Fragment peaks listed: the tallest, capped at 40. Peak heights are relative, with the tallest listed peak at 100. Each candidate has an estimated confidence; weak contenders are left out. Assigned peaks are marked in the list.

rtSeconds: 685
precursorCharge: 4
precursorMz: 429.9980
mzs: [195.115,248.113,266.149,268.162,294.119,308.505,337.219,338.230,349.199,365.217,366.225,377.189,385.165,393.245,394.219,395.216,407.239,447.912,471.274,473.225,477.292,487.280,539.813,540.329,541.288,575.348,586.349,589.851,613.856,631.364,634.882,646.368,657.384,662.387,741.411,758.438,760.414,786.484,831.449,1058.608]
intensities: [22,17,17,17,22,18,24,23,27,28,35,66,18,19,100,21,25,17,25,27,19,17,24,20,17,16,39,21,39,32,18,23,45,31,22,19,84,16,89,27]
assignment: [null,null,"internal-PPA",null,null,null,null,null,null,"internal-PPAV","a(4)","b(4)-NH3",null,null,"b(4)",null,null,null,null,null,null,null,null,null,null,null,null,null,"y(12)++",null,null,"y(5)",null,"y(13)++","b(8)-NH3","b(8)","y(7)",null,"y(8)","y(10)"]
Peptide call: KAGHPPAVKAGGMRIVQ
How sure: probable
Calculated monoisotopic mass: 1715.9617 Da; Mass error: +0.7 ppm; Share of listed intensity explained: 49%; Backbone bonds with an ion: 7 of 16; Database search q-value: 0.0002; Organism: Mus musculus; Precursor neutral mass: 1715.963 Da; Stretches of unproven order: K1-H4, P6-A7, M13-Q17

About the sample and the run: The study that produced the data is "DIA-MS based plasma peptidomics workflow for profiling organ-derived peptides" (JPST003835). The sample material stems from Mus musculus. Sample details: material: kidney; extract: endogenous peptide extract. Prep note: protease digestion skipped. The peptides were measured on timsTOF HT.